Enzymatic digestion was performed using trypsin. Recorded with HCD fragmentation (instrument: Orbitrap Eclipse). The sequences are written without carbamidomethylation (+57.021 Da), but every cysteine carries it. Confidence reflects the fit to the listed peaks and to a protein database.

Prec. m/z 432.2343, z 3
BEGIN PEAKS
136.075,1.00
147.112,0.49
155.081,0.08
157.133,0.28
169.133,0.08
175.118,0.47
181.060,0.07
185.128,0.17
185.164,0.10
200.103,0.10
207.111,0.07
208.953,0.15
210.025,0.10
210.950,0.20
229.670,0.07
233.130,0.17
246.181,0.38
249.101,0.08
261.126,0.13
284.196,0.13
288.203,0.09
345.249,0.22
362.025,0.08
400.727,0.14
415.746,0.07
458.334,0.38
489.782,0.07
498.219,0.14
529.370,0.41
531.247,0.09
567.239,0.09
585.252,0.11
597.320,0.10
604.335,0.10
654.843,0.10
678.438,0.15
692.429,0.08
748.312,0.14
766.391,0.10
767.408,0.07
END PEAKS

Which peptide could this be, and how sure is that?
EKEESYALVVK
ID confidence: 0.99
Other candidates: none close

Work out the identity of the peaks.
imm Y 136.075, y1 147.112, internal-AL-CO 157.133, internal-AL 185.128, y4++ 229.670, y2 246.181, internal-ALV 284.196, y3 345.249, y4 458.334, b4-H2O 498.219, y5 529.370, b5-H2O 585.252, y6 692.429, b6-H2O 748.312

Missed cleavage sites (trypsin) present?
No cut occurred after K2, so the count is 1.